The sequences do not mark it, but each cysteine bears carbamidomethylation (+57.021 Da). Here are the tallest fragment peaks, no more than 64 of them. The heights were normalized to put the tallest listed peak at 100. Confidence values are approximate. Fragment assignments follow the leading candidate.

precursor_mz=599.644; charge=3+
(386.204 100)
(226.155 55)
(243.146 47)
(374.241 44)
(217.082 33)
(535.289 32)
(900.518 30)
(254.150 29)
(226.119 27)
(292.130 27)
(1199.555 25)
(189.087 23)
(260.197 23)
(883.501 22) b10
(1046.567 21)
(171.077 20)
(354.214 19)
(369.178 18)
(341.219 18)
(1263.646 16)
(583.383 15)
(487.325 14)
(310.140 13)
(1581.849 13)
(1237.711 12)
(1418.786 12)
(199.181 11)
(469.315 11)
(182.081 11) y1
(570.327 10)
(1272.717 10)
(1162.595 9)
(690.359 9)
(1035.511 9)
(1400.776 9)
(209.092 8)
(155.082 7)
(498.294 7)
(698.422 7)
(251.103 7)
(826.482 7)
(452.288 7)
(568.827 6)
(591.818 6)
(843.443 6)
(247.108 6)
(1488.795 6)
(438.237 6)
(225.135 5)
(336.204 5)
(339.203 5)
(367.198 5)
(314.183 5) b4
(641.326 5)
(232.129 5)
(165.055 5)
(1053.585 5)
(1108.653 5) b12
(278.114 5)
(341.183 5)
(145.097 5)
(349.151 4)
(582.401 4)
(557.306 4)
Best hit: GGAKGGVKIDPKQYTDY - fairly confident, 85%
Modified residues: none | From protein: Glutamate dehydrogenase (gdh-1, Q23621) | Residues: 158-174 | Organism: Caenorhabditis elegans | Neutral mass: 1795.910 Da

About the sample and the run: The material is from Caenorhabditis elegans. Experimental condition: strain: syp-4::ha(ie29); gfp::cosa-1(meIs8); genotype: HA-tagged SYP-4, GFP-tagged COSA-1; material: meiotic nuclei from germline; time: young adult (48 hours after L1); medium: peptone-enriched nematode growth medium with E. coli OP50; treatment: bait: anti-HA antibody (SYP-4::HA); extract: anti-HA immunoprecipitation, in-gel digestion. Proteolysis: chymotrypsin.